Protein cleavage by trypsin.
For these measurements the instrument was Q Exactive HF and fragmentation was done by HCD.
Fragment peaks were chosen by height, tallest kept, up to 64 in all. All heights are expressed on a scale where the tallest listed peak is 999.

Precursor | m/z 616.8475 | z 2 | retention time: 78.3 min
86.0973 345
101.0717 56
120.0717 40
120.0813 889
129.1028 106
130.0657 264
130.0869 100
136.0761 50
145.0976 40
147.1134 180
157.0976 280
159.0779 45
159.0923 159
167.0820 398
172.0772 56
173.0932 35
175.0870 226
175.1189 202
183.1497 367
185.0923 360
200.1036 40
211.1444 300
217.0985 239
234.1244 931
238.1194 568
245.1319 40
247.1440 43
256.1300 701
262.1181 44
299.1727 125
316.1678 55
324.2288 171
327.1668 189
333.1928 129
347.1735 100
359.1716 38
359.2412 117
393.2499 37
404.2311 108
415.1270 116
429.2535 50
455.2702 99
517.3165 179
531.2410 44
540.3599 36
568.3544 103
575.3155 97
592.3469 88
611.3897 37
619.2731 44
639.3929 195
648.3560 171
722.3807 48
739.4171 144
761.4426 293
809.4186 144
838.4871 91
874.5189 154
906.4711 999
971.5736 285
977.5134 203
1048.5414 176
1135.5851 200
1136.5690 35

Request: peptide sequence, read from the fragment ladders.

Given a precursor m/z of 616.8475 and a charge of 2+, the neutral mass equals 1231.680 Da.

y series (read from the C-terminus; start 19.018, water plus a proton):
y1 147.1134: +128.0956 = K
y2 333.1928: +186.0794 = W
y3 404.2311: +71.0383 = A
y4 517.3165: +113.0854 = L/I
y5 648.3560: +131.0395 = M
y6 761.4426: +113.0866 = L/I
y7 874.5189: +113.0763 = L/I
y8 971.5736: +97.0547 = P
Last y ion to whole peptide (MH+): 261.11 = a gap that may be F + N (this step gives no order)

The b ladder begins at 1.007 (a proton) and is read from the N-terminus:
b2 262.1181: +261.1108 = a gap that may be F + N (this step gives no order)
b3 359.1716: +97.0535 = P

These steps get as far as <261.1108>PLLMLAWK, leaving the gaps open. Any L could be I.

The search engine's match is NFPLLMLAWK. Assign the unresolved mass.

The gap of 261.1108 is NF, calculated 261.111.
Total: 1231.679 Da calculated, 1231.680 Da from the precursor.

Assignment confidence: high, 99%
Fragment annotation: 147.1134 [y1] | 333.1928 [y2] | 404.2311 [y3] | 517.3165 [y4] | 648.3560 [y5] | 761.4426 [y6] | 874.5189 [y7] | 971.5736 [y8] | 262.1181 [b2] | 359.1716 [b3] | 129.1028 [y1-H2O] | 130.0869 [y1-NH3] | 316.1678 [y2-NH3] | 429.2535 [y7-NH3++] | 234.1244 [a2] | 324.2288 [internal-PLL] | 455.2702 [internal-PLLM] | 568.3544 [internal-PLLML] | 639.3929 [internal-PLLMLA] | 86.0973 [L/I immonium] | 120.0813 [F immonium] | 159.0923 [W immonium]